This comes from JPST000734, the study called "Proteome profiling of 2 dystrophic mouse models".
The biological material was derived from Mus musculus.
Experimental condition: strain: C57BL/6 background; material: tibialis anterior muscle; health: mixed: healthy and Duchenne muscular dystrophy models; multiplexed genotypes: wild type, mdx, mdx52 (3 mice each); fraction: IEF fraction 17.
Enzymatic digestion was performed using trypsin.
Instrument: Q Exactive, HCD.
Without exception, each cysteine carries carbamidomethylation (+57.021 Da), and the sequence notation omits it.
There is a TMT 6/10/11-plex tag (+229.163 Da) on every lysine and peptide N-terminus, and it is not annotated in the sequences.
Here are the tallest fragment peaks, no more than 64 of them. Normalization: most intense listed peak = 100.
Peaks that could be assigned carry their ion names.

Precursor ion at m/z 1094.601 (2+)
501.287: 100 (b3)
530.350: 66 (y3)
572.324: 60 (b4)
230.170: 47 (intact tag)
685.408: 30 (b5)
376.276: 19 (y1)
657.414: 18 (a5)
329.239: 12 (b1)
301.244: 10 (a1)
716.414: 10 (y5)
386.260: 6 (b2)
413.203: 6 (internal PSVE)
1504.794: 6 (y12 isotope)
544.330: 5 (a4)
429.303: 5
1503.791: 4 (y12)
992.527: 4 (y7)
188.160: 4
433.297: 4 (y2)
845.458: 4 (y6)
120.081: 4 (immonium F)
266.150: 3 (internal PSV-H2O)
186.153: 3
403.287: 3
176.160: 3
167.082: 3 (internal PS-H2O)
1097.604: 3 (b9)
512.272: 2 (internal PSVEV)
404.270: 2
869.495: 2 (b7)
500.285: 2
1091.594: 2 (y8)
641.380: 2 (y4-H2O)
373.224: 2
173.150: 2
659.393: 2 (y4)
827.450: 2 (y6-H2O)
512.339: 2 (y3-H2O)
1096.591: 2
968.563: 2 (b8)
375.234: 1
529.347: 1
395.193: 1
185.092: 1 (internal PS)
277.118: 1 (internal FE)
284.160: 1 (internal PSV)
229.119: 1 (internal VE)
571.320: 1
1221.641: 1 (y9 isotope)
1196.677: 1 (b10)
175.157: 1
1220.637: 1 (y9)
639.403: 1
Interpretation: VGDAIPSVEVFEGEPGK
Confidence: 99%
PTMs: only the fixed ones
Molecular formula: C93[13C]8H160N20[15N]2O31
Monoisotopic mass: 2187.1829 Da
Matched intensity: 93%
Bond coverage: 15 of 16
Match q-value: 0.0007
From protein: Peroxiredoxin-5, mitochondrial (Prdx5, P99029)
Organism: Mus musculus
Observed mass: 2187.187 Da
Order not shown by the fragments: P6-S7